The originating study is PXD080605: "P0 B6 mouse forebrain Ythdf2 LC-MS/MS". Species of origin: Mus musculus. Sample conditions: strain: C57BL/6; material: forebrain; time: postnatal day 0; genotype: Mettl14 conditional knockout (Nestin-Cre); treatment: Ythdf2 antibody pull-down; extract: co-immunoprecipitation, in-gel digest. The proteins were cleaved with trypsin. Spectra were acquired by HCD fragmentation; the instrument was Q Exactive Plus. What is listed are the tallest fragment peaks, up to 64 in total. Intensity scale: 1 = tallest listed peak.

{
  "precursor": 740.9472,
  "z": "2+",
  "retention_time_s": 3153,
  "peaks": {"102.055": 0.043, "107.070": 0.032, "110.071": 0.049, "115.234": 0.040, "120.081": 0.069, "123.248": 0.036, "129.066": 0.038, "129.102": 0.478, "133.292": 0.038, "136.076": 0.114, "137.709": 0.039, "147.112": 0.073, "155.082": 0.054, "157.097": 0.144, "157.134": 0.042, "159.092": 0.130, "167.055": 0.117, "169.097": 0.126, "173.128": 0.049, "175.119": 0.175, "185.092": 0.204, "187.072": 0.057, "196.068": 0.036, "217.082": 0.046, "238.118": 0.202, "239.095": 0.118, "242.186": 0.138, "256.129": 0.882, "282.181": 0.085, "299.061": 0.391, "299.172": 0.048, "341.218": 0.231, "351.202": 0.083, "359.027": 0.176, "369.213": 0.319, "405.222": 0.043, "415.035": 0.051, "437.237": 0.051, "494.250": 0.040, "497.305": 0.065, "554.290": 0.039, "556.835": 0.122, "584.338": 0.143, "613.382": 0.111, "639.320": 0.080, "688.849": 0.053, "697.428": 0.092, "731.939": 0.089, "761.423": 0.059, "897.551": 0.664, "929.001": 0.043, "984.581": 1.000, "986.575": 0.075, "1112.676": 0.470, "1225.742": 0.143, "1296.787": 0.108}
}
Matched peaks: 984.581: y9, 256.129: b3, 897.551: y8, 1112.676: y10, 369.213: b4, 341.218: a4, 185.092: b2, 238.118: b3-H2O, 175.119: y1, 157.097: a2, 584.338: b6, 242.186: internal LK, 169.097: internal PA, 556.835: y10^2+, 613.382: y11^2+, 1296.787: y12, 697.428: y13^2+, 731.939: prec-H2O^2+, 282.181: internal PAL, 351.202: b4-H2O, 497.305: b5
Possible peptides:
1. SPALKSPLQSVVVR - 99%
Modified residues: none; Formula: C66H117N19O19; Share of listed intensity explained: 65%; Backbone bonds with an ion: 7 of 13; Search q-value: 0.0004; From protein: Thyroid hormone receptor-associated protein 3 (Thrap3, Q569Z6); Position in protein: 248-261; Measured neutral mass: 1479.880 Da